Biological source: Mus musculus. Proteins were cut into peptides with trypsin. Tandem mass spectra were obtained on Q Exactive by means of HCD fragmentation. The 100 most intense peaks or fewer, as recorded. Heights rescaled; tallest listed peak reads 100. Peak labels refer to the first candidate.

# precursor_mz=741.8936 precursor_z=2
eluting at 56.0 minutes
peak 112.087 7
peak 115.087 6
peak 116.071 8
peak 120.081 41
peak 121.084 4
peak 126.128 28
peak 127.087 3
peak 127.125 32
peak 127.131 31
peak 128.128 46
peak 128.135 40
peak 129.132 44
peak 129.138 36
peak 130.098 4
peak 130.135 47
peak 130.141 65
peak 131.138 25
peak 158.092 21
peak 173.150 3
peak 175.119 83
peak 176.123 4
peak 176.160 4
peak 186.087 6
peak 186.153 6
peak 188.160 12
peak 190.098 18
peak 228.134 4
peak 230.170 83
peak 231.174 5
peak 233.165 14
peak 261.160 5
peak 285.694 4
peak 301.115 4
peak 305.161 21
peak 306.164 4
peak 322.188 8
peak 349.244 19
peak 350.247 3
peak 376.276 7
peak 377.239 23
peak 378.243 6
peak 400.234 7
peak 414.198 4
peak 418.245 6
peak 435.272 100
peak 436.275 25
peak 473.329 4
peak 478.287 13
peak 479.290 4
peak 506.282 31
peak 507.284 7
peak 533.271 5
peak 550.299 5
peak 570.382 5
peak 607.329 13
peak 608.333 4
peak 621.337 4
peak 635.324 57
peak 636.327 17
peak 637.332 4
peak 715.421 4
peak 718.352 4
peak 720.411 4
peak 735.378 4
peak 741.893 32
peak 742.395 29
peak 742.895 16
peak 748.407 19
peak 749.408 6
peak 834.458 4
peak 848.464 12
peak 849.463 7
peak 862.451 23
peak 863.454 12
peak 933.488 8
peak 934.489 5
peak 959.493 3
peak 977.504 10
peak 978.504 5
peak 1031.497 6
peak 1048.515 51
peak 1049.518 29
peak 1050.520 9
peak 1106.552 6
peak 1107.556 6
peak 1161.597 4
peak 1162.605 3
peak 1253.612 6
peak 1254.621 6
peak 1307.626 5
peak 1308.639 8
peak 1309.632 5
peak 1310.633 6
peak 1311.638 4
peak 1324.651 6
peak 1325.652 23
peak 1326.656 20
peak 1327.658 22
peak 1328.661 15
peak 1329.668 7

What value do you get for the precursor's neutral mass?
The expression (m/z − 1.00728) × 2 evaluates to 1481.773 Da.

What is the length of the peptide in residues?
The peptide is 10 residues long.

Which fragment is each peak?
- 175.119: y1 +R
- 322.188: y2 +F
- 435.272: y3 +L
- 550.299: y4 +D
- 621.337: y5 +A
- 735.378: y6 +N
- 848.464: y7 +L
- 977.504: y8 +E
- 1106.552: y9 +E
- 377.239: b1 +[TMT6plex]-F
- 506.282: b2 +E
- 635.324: b3 +E
- 748.407: b4 +L
- 862.451: b5 +N
- 933.488: b6 +A
- 1048.515: b7 +D
- 1161.597: b8 +L
- 158.092: y1-NH3
- 305.161: y2-NH3
- 418.245: y3-NH3
- 533.271: y4-NH3
- 718.352: y6-NH3
- 959.493: y8-H2O
- 1031.497: b7-NH3
- 349.244: a1
- 478.287: a2
- 607.329: a3
- 720.411: a4
- 834.458: a5
- 741.893: precursor(2+)
- 186.087: int NA
- 228.134: int LN
- 233.165: int LF-CO
- 261.160: int LF
- 301.115: int NAD
- 414.198: int LNAD
- 112.087: immonium R-NH3
- 120.081: immonium F
- 230.170: whole tag
- 126.128: reporter ion
- 127.125: reporter ion
- 127.131: reporter ion
- 128.128: reporter ion
- 128.135: reporter ion
- 129.132: reporter ion
- 129.138: reporter ion
- 130.135: reporter ion
- 130.141: reporter ion
- 131.138: reporter ion
- 121.084: immonium F isotope
- 176.123: y1 isotope
- 231.174: whole tag isotope
- 306.164: y2-NH3 isotope
- 350.247: a1 isotope
- 378.243: b1 isotope
- 436.275: y3 isotope
- 479.290: a2 isotope
- 507.284: b2 isotope
- 608.333: a3 isotope
- 636.327: b3 isotope
- 637.332: b3 2nd isotope
- 742.395: precursor(2+) isotope
- 742.895: precursor(2+) 2nd isotope
- 749.408: b4 isotope
- 849.463: y7 isotope
- 863.454: b5 isotope
- 934.489: b6 isotope
- 978.504: y8 isotope
- 1049.518: b7 isotope
- 1050.520: b7 2nd isotope
- 1107.556: y9 isotope
- 1162.605: b8 isotope

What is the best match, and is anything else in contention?
[TMT6plex]-FEELNADLFR
Estimated probability: 99%

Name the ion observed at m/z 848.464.
The annotation at m/z 848.464 is y7, which stands for the last 7 residues (LNADLFR), charge 1+.

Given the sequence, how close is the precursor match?
Since the calculated m/z is 741.8931, the error works out to +0.6 ppm.

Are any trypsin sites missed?
No.